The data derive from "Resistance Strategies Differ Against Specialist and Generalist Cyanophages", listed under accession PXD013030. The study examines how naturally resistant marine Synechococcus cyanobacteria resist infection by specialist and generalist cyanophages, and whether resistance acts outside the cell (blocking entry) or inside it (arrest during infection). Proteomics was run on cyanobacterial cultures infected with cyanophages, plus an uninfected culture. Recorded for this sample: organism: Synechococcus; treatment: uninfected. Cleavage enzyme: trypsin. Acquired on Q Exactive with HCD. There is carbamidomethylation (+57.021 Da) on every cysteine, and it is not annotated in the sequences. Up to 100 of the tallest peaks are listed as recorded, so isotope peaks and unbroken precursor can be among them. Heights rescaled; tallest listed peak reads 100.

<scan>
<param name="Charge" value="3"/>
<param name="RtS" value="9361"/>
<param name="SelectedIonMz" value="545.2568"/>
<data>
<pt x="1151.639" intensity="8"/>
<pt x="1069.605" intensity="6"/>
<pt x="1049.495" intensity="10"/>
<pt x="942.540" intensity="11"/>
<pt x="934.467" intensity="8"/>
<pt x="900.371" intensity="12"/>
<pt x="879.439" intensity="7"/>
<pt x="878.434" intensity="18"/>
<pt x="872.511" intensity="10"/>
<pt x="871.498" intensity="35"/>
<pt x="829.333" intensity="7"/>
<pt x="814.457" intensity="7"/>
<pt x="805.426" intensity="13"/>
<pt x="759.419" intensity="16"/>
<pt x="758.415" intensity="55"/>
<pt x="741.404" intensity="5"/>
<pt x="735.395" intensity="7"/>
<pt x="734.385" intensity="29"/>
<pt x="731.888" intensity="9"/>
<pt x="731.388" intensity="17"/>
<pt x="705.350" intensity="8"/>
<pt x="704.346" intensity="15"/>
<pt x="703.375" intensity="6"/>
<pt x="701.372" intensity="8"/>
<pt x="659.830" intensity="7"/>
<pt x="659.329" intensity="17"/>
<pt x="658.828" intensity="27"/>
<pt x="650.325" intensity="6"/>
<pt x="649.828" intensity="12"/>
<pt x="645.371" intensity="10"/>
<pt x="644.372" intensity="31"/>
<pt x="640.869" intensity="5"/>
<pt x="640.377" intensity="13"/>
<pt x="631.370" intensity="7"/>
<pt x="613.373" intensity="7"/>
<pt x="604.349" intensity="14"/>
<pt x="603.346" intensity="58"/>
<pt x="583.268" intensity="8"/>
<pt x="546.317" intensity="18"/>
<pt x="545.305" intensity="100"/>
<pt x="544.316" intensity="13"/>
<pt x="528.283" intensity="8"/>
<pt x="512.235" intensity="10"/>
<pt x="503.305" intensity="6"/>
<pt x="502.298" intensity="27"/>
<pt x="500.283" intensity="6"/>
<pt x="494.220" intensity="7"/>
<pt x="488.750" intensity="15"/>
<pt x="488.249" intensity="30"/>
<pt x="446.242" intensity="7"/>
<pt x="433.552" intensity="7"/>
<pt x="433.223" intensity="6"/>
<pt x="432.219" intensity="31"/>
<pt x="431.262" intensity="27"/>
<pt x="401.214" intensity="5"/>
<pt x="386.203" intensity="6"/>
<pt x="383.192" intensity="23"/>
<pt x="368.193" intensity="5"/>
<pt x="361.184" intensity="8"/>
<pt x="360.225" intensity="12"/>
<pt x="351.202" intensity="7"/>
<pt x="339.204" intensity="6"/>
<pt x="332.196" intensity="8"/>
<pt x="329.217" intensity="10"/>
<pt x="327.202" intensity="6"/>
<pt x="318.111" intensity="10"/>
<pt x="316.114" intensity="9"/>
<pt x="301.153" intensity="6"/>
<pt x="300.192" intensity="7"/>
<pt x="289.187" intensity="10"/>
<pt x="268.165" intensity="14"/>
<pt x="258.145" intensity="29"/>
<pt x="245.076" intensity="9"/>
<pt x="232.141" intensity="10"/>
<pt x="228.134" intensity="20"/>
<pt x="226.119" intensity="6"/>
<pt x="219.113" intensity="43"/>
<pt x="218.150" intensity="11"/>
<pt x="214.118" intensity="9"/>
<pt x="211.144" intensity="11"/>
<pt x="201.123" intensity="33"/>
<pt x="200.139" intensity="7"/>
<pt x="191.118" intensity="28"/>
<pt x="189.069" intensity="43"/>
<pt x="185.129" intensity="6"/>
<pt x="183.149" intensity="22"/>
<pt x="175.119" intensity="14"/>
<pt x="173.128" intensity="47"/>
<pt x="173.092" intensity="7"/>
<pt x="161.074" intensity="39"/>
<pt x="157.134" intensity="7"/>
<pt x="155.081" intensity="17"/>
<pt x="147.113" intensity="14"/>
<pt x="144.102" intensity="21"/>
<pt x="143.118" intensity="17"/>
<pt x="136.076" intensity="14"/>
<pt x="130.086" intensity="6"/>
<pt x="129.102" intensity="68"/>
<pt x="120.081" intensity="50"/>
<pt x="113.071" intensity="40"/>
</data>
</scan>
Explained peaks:
y1-H2O 129.102
y7 603.346
b2 189.069
a2 161.074
y2-NH3 201.123
y8 734.385
y14²⁺ 658.828
y6 502.298
y5 431.262
int PGID 383.192
y14²⁺+i 659.329
y7+i 604.349
int PGI 268.165
y1 147.113
y9 805.426
y4 360.225
b9 900.371
y14-H2O²⁺ 649.828
y2 218.150
y3 289.187
b3 318.111
y11 1049.495
int PGIDE 512.235
int DEA 316.114
int AAA 214.118
int PGIDEA 583.268
y10 934.467
b8 829.333
y8+i 735.395
y2-H2O 200.139
y14²⁺+2i 659.830
y1-NH3 130.086
y6+i 503.305
y14-H2O²⁺+i 650.325
Shortlist: {"GMEPGIDEAMTAAAAAK": 0.99}
Mods: none
Formula: C67H112N18O25S2
Monoisotopic mass: 1632.7487 Da
Matched intensity: 37%
Observed mass: 1632.749 Da
Likely also present: FALNVLAEGR, 2+, precursor 545.31. Ions: y1 175.119, b2 219.113, y2 232.141, b3 332.196, y3 361.184, y4 432.219, b4 446.242, b5 545.305, y6 644.372, y7 758.415, y8 871.498, y9 942.540